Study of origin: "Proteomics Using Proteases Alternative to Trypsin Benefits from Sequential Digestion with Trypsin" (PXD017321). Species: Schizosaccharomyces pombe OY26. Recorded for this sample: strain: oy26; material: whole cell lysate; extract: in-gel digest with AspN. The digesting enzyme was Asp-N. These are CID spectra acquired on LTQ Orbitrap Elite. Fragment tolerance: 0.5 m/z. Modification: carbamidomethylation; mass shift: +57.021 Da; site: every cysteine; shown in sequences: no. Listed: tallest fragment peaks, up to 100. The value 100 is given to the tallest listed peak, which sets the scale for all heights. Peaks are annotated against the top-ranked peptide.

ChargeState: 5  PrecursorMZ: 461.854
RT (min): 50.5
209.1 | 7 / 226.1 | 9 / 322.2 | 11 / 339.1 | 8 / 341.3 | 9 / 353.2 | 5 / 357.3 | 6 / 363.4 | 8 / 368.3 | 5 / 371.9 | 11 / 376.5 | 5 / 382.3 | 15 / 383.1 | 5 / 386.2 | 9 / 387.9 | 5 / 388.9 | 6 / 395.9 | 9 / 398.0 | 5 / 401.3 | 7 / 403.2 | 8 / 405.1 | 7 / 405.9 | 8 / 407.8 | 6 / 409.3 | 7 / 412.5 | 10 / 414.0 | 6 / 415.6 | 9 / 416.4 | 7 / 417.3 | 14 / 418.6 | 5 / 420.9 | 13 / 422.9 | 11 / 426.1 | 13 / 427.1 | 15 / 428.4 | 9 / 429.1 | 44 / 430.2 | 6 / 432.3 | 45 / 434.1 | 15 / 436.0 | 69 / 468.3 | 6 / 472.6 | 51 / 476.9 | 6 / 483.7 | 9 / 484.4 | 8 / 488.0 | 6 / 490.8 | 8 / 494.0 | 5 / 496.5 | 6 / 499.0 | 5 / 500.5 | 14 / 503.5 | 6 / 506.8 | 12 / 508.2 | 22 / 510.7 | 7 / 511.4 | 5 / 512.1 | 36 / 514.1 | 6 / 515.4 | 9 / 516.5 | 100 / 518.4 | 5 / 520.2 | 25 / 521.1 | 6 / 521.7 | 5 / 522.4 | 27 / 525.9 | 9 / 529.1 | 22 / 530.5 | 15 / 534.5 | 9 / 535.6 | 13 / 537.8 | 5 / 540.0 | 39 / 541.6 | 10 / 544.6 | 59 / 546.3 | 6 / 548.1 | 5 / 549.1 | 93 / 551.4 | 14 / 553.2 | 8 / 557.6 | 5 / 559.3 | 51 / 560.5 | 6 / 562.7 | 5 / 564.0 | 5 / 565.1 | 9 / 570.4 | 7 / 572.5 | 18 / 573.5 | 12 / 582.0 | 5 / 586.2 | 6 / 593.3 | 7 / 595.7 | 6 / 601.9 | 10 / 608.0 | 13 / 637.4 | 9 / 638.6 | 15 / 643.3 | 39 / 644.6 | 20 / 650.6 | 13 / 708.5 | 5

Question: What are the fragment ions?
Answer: 226.1: b2-H2O | 357.3: b3 | 371.9: b6²⁺ | 529.1: y9²⁺ or y4-NH3 | 546.3: y4 | 572.5: y10²⁺ | 643.3: y5

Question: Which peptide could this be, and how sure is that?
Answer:
* DKLQKEYKESLATKPREEI	near certain